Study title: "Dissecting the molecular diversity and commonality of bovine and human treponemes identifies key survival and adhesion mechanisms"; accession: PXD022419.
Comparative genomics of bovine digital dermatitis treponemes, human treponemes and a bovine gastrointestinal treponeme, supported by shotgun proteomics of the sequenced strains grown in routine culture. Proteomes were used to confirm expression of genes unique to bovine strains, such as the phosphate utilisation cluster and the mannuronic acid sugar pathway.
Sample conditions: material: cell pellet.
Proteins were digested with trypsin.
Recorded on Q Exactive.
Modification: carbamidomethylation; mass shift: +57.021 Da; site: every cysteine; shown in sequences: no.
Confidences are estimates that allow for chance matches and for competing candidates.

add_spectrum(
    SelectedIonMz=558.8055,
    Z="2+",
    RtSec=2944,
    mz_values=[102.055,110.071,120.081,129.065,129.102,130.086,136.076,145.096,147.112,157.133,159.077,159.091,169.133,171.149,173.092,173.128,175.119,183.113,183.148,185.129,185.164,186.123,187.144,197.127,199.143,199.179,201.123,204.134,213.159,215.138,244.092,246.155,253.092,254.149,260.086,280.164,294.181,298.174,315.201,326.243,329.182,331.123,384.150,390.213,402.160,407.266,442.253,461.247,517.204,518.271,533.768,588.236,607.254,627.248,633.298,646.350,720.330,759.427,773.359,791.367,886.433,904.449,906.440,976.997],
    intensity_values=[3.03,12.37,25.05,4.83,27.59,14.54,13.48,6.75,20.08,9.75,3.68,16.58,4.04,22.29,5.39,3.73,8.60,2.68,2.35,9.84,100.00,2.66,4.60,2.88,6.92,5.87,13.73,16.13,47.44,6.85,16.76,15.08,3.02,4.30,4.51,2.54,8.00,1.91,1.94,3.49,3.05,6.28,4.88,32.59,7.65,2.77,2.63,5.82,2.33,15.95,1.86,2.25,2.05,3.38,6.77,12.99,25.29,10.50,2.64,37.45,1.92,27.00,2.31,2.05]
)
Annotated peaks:
147.112  y1+
204.134  y2+
390.213  y3+
461.247  y4+
518.271  y5+
633.298  y6+
720.330  y7+
791.367  y8+
904.449  y9+
213.159  b2+
326.243  b3+
129.102  y1-H2O+
130.086  y1-NH3+
186.123  y2-H2O+
773.359  y8-H2O+
886.433  y9-H2O+
185.164  a2+
129.065  int. GA
157.133  int. IA-CO
159.077  int. AS
185.129  int. IA
244.092  int. DGA
260.086  int. SDG
331.123  int. ASDG
159.091  W immonium
Best hit: LVIASDGAWGK (prob. 0.99)
Modified residues: none; Formula: C51H81N13O15; Calculated mass: 1115.5975 Da; Error: -1.0 ppm; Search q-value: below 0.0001; Precursor neutral mass: 1115.596 Da; Stretches of unproven order: L1-V2